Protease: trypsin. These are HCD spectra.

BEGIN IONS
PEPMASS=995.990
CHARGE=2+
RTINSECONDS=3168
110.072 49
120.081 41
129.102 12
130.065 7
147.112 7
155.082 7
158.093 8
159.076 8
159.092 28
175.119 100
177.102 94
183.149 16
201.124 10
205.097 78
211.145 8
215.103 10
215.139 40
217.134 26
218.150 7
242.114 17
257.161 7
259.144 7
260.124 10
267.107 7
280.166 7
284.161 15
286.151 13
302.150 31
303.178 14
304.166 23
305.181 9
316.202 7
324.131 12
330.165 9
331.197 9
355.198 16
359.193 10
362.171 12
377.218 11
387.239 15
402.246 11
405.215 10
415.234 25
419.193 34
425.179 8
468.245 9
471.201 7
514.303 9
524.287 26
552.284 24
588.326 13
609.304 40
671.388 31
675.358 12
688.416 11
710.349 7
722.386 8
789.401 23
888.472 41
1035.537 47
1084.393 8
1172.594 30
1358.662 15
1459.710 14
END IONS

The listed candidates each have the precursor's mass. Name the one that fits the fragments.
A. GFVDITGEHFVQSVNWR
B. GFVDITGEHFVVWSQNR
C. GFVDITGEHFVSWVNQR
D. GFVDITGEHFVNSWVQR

D = GFVDITGEHFVNSWVQR. Count the b and y ions that match: 10 for A, 10 for B, 11 for C and 14 for D.

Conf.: 0.99
Peak annotations:
y1	175.119
y2	303.178
y3	402.246
y4	588.326
y5	675.358
y6	789.401
y7	888.472
y8	1035.537
y9	1172.594
y11	1358.662
y12	1459.710
b2	205.097
b3	304.166
b4	419.193
y1-NH3	158.093
a2	177.102
int. TG	159.076
int. VD	215.103
int. IT	215.139
int. EH	267.107
int. GEH	324.131
int. DIT	330.165
int. FVD	362.171
int. TGEH	425.179
int. GEHF	471.201
Imm-H	110.072
Imm-F	120.081
Imm-W	159.092